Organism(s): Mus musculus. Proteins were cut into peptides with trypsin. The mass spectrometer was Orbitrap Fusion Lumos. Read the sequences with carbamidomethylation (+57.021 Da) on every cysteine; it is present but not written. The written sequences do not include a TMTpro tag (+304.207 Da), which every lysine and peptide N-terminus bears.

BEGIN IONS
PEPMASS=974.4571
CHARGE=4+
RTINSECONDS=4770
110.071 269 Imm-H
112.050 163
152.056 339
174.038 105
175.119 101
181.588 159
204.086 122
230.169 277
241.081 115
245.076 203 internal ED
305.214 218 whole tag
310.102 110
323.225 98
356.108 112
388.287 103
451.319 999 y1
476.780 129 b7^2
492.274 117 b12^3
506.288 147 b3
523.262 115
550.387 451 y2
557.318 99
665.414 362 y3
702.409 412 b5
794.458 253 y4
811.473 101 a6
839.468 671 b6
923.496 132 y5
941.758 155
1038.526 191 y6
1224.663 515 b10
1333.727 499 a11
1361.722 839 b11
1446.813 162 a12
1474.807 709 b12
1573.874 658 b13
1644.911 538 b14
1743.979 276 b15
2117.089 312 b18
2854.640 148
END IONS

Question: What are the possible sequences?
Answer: GSGPVHISGQHLVAVEEDAES[+79.9663]EDEDEEDVK
Conf.: almost certain, 99%

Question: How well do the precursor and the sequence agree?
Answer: Theoretical m/z 974.4567; mass error +0.4 ppm.

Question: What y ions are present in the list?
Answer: y1, y2, y3, y4, y5 and y6.